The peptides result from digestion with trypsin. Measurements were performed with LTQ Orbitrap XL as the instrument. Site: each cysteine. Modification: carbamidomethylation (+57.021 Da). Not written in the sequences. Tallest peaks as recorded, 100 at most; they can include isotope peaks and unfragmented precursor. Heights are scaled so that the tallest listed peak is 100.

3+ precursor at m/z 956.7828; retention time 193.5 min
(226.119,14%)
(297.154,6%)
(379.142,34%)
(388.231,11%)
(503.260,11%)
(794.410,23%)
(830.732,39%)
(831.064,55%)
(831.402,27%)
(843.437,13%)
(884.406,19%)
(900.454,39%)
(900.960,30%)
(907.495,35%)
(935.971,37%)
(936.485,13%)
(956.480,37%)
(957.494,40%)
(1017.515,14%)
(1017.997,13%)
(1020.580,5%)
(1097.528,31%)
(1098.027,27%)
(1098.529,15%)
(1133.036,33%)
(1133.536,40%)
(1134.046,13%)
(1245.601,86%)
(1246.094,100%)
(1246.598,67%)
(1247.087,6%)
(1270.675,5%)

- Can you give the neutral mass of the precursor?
  2867.327 Da, calculated as (m/z − 1.00728) × 3.

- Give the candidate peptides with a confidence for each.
  AFCPQACYAGGPGNFSYLLYKDVNR (confidence 0.99)

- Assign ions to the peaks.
  226.119 internal-PQ | 297.154 internal-PQA | 379.142 b3 | 388.231 y3 | 503.260 y4 | 794.410 y6 | 830.732 y22^3+ | 831.064 y22^3+ isotope | 831.402 y22^3+ 2nd isotope | 843.437 y14^2+ | 900.454 y16^2+ | 900.960 y16^2+ isotope | 907.495 y7 | 935.971 y17^2+ | 1017.515 y18^2+ | 1020.580 y8 | 1097.528 y19^2+ | 1098.027 y19^2+ isotope | 1098.529 y19^2+ 2nd isotope | 1133.036 y20^2+ | 1133.536 y20^2+ isotope | 1134.046 y20^2+ 2nd isotope | 1245.601 y22^2+ | 1246.094 y22^2+ isotope | 1246.598 y22^2+ 2nd isotope | 1270.675 y10